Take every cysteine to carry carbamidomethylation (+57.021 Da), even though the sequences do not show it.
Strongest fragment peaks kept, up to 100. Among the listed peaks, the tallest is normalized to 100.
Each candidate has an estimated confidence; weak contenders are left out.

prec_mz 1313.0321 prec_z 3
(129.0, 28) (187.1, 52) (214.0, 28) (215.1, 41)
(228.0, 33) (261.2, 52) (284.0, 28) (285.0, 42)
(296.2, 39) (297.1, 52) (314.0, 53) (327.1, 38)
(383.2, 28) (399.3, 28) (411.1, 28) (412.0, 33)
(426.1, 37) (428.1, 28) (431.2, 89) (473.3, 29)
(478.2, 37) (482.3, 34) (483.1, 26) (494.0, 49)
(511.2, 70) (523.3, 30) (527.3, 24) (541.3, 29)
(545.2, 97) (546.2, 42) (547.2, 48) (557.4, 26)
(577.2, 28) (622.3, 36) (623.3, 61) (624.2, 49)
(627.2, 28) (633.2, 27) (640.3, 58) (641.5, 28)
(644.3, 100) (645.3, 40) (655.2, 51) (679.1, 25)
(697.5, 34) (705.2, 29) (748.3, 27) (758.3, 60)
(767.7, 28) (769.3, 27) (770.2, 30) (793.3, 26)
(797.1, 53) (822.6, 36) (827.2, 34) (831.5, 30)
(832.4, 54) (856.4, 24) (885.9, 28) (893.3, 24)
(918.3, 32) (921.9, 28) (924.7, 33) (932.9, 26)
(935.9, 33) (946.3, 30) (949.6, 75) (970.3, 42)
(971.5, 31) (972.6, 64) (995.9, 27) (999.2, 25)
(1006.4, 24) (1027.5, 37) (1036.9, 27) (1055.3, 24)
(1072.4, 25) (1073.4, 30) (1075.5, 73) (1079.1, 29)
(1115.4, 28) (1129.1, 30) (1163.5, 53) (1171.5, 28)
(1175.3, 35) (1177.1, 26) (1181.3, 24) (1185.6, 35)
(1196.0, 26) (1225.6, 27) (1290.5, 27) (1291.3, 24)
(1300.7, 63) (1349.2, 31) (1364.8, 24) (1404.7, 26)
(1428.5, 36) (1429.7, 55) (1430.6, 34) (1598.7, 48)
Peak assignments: y2 at 261.2 | y4 at 431.2 | y5 at 545.2 | y6 at 644.3 | y8 at 856.4 | y11 at 1185.6 | y13 at 1428.5 | y15 at 1598.7 | y23++ at 1196.0 | b2 at 215.1 | b3 at 314.0 | b5 at 541.3 | b6 at 640.3 | b7 at 697.5 | b10 at 1075.5 | y1-H2O at 129.0 | b5-H2O at 523.3 | a2 at 187.1 | a4 at 399.3 | y9 or y18++ at 970.3 | y5 M+1 at 546.2 | y6 M+1 at 645.3
Hits:
1. TLVLNVGYSKPVEM(ox)PAPEGINIAVENNTNVIVNGINK (0.99)
Molecular formula: C173H286N46O56S; Precursor mass error: +2.0 ppm; Share of listed intensity explained: 28%; Backbone bonds with an ion: 15 of 36; From protein: Large ribosomal subunit protein uL6 (rplF, Q110C1); Protein positions: 102-138; Organism: Trichodesmium erythraeum; Measured neutral mass: 3936.074 Da; Order taken from the database: T1-L2, L4-N5, Y8-K10, P11-M14, P15-I22, A23-V24, E25-N26, N27-N29, V30-I31, G34-I35, N36-K37

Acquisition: Biological source: Trichodesmium erythraeum IMS101. Sample conditions: strain: IMS101. Protein cleavage by trypsin. Acquired on Orbitrap Fusion. Fragment tolerance: 0.5 m/z.